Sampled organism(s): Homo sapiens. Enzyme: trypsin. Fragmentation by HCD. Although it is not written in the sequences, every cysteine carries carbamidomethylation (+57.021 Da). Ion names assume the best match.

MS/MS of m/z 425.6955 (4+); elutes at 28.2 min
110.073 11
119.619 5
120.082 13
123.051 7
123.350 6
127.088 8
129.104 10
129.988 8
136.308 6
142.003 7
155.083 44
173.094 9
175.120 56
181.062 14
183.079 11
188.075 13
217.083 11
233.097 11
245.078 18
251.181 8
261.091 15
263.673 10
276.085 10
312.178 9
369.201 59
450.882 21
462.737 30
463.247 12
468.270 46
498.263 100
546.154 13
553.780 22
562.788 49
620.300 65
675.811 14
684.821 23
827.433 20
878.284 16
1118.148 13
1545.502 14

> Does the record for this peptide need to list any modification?
No, there is none to report.

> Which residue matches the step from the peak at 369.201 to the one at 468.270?
The match is valine (V): gap 99.069, residue mass 99.068.

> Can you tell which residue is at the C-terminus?
Arginine, symbol R.

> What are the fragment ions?
175.12 -> y1 +R | 312.18 -> y2 +H | 369.20 -> y3 +G | 468.27 -> y4 +V | 498.26 -> y9(2+) | 562.79 -> y10(2+) +E | 620.30 -> y11(2+) +D | 684.82 -> y12(2+) +E | 553.78 -> y10-H2O(2+) | 675.81 -> y12-H2O(2+) | 183.08 -> b2-H2O | 173.09 -> a2 | 217.08 -> int ED-CO | 233.10 -> int ME-CO | 245.08 -> int ED | 261.09 -> int ME | 110.07 -> immonium H

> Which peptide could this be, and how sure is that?
EAMEDEANRADVGHR
Conf.: 99%

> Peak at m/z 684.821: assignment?
m/z 684.821 is y12(2+): the last 12 residues (EDEANRADVGHR), charge 2+.

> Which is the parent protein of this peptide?
Melanoma-associated antigen E1 (MAGEE1, Q9HCI5), residues 935 to 949.